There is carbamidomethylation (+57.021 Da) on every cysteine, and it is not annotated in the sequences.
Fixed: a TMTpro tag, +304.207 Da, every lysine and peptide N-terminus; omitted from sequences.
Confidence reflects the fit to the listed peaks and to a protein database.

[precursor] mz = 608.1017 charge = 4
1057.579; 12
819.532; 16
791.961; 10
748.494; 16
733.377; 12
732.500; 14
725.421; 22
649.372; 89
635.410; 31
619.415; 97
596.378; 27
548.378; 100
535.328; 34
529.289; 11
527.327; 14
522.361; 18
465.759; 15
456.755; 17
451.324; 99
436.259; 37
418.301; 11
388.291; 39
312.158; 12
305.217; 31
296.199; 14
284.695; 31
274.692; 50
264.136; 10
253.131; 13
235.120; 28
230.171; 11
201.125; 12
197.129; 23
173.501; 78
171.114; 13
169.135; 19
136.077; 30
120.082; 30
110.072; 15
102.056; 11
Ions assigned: y(1) +K 451.324, y(2) +A 522.361, y(3) +P 619.415, y(4) +L 732.500, y(5) +S 819.532, y(7)^2 +PH 527.327, y(12)^2 791.961, b(1) +M 436.259, b(2) +V 535.328, b(3) +N 649.372, imm. E 102.056, imm. H 110.072, whole tag 305.217
Candidates, best first:
- MVNPTTVLESPHSLPAK - near certain
Elemental formula: C96[13C]14H183N23[15N]4O31S
Theoretical neutral mass: 2428.3645 Da
Error: +5.4 ppm
Matched intensity: 41%
Bond coverage: 10 of 16
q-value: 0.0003
From protein: E3 ubiquitin-protein ligase HUWE1 (Huwe1, Q7TMY8)
Location: 1209-1225
Species: Mus musculus

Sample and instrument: The sample was taken from Mus musculus. Digest: trypsin. The measurements used Orbitrap Fusion as the mass spectrometer and HCD for fragmentation.